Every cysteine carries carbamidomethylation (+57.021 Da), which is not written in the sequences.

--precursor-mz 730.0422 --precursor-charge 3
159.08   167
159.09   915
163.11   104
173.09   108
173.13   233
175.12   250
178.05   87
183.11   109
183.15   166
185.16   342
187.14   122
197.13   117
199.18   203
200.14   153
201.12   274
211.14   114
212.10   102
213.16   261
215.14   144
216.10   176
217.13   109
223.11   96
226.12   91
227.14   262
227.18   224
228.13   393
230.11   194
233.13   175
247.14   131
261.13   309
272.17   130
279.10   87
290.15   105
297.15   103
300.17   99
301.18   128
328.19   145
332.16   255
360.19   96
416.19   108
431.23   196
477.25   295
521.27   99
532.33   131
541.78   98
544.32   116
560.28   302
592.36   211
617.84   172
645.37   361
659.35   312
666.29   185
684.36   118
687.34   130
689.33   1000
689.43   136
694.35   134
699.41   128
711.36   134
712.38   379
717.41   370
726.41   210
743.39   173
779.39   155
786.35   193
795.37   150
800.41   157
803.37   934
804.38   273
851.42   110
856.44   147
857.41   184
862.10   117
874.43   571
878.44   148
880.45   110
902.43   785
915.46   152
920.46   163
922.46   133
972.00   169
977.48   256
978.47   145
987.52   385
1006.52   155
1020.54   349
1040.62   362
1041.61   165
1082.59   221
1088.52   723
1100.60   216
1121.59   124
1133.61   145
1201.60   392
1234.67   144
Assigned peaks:
689.33,y6
803.37,y7
159.09,immonium W
902.43,y8
1088.52,y9
874.43,b8
228.13,internal NI
1201.60,y10
987.52,b9
185.16,internal VL-28
659.35,b6
261.13,b2
477.25,y4
213.16,internal VL
332.16,b3
227.18,internal IL
1082.59,b10-18
1100.60,b10
199.18,internal IL-28
431.23,b4
786.35,y7-17
857.41,b8-17
216.10,internal TN
233.13,a2
920.46,y16-17^2+
200.14,internal NI-28
328.19,internal VLD
272.17,internal LW-28
197.13,b2-64
544.32,b5
212.10,internal NP
300.17,internal LW
Assignment: M[+15.9949]LAVLDTNILWVNPDCGLK - secure
Mods: oxidation on M1
Formula: C97H158N24O29S2
Calculated mass: 2187.1068 Da
Precursor mass error: -0.9 ppm
Intensity explained: 50%
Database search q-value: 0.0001
Precursor neutral mass: 2187.105 Da
Order not shown by the fragments: M1-L2, T7-N8, P14-D15, C16-K19

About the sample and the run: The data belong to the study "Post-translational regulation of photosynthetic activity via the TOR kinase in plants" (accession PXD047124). Source species: Nicotiana benthamiana. Sample conditions: material: leaf; treatment: biotin labelling; extract: streptavidin enrichment of biotinylated proteins. The sample was digested using trypsin. Measured on Q Exactive (HCD).